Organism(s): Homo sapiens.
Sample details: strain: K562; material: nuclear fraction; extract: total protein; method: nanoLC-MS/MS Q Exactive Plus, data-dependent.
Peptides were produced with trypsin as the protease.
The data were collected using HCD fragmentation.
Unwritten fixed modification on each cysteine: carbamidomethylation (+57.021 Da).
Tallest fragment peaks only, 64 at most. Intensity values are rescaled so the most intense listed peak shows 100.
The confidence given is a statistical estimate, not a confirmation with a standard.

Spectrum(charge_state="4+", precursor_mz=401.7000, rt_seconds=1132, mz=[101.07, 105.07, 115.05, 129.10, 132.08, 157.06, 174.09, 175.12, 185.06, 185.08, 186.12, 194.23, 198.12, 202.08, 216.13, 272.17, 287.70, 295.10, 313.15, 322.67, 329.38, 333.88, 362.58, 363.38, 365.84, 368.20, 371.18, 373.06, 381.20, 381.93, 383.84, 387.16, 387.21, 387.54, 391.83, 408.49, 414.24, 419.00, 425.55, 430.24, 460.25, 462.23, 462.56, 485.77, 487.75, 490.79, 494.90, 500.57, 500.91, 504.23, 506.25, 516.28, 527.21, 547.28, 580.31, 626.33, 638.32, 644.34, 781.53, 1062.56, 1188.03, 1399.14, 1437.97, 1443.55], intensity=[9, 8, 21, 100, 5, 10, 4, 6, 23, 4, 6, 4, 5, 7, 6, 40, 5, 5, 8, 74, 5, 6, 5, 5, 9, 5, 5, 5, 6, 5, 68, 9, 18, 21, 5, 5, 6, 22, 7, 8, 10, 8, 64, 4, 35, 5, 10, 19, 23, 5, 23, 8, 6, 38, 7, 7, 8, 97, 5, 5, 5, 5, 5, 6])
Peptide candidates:
#1 SNQNGKDSKPSSTPR picked at isotope +1 (45%)
#2 SNQN(deam)GKDSKPSSTPR (40%)
Protein: Nucleophosmin (NPM1, P06748)
Protein positions: 207-221
Organism: Homo sapiens
Assigned peaks for the first candidate: y(6) = 644.34, y(6)(2+) = 322.67, y(2) = 272.17, y(5) = 547.28, y(9)(2+) = 487.75, b(2)-NH3 = 185.06, y(11)(3+) iso1 = 387.54, y(11)(3+) = 387.21, y(4) = 460.25, immonium Q = 101.07, y(8)(2+) = 430.24, b(2) = 202.08, y(6)-H2O = 626.33, y(11)(2+) = 580.31, y(1) = 175.12, y(10)(3+) = 368.20, a(2) = 174.09